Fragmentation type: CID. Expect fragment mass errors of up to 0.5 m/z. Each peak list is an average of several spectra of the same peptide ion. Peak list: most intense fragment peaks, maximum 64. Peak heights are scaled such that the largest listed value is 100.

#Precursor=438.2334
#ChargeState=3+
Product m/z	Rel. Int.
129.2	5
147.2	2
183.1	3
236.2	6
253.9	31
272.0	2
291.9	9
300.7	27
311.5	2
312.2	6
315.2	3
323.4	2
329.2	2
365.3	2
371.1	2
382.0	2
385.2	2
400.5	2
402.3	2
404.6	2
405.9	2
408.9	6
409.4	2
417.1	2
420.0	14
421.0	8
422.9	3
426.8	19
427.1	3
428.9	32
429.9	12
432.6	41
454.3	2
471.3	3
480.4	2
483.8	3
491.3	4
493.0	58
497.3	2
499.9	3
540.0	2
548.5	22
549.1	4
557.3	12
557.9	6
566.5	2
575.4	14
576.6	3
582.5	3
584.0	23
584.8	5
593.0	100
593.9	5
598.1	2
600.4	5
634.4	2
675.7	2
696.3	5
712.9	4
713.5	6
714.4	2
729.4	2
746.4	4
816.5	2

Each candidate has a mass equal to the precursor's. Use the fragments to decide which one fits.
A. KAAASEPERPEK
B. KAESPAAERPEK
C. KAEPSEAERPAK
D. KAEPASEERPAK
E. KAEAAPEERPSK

D, sequence KAEPASEERPAK. The matched b and y ions number 7 for A, 9 for B, 15 for C, 19 for D and 11 for E.

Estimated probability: 99%
Fragment assignments:
y(1)-H2O 129.2
y(1) 147.2
y(5)++ 300.7
b(3)-NH3 312.2
y(3) 315.2
y(6)++ 365.3
y(7)++ 408.9
precursor-H2O+++ 432.6
y(4) 471.3
y(9)++ 493.0
b(5) 497.3
b(9)++ 499.9
b(10)++ or y(10)-H2O++ 548.5
y(10)++ 557.3
b(11)++ or y(11)-H2O++ 584.0
y(11)++ 593.0
y(5) 600.4
b(7) 713.5
b(7) M+1 714.4
y(6) 729.4
y(7) 816.5